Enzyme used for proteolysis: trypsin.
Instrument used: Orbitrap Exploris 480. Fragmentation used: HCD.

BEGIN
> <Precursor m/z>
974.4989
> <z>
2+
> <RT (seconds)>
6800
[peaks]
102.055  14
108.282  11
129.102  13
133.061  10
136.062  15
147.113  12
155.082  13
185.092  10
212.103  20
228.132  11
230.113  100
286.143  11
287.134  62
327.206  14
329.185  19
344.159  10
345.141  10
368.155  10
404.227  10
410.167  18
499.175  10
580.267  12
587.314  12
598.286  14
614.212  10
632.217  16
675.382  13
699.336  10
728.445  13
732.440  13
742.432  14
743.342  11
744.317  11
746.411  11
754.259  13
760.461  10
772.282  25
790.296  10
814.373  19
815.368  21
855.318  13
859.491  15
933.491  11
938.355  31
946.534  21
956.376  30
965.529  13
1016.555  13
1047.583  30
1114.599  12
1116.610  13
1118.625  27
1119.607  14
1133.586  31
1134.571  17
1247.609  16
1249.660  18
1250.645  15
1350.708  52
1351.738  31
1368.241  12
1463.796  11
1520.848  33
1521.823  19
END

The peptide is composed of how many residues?
It has 20 residues.

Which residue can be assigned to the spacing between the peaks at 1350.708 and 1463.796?
The spacing comes out at 113.088. That corresponds to leucine or isoleucine (L/I), residue mass 113.084.

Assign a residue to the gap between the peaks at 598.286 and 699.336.
Subtraction gives 101.050, which matches the residue mass of threonine (T) (101.048).

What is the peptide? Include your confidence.
DGPSAGITMATSLASALTQR - probable, 90%

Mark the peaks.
[(212.10, "int. ASA-H2O"), (230.11, "int. ASA"), (329.19, "int. SAGI"), (404.23, "y3"), (410.17, "b5-H2O"), (598.29, "b7"), (675.38, "y6"), (699.34, "b8"), (746.41, "y7"), (946.53, "y9"), (1047.58, "y10"), (1118.63, "y11"), (1249.66, "y12"), (1350.71, "y13"), (1463.80, "y14")]

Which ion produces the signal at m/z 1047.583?
At m/z 1047.583: y10, corresponding to the last 10 residues (TSLASALTQR), charge 1+.

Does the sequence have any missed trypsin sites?
Missed sites: 0.

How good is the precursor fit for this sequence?
Taking 974.4938 as the calculated m/z, the error equals +5.2 ppm.

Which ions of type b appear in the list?
b7 and b8.